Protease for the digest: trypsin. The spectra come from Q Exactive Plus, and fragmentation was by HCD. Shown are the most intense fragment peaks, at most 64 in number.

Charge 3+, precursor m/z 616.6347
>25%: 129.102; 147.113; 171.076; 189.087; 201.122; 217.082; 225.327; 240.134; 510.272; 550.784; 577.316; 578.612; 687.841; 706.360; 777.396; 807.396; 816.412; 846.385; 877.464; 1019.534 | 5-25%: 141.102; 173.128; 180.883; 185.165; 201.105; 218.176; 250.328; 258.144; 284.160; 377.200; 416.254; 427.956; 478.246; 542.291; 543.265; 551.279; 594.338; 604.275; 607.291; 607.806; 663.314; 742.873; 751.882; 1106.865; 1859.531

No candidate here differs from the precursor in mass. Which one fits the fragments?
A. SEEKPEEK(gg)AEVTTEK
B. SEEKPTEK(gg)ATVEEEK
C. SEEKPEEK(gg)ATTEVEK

Option A: SEEKPEEK(gg)AEVTTEK.

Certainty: 99%
Fragment annotation:
y(1)	147.113
y(3)	377.200
y(4)	478.246
y(5)	577.316
y(6)	706.360
y(7)	777.396
y(8)	1019.534
y(8)(2+)	510.272
y(11)(2+)	687.841
y(12)(2+)	751.882
y(13)(2+)	816.412
b(2)	217.082
y(1)-18	129.102
y(2)-18	258.144
y(12)-18(2+)	742.873
y(13)-18(2+)	807.396
a(2)	189.087
internal VT-28	173.128
internal VT	201.122
internal K(gg)AEV	542.291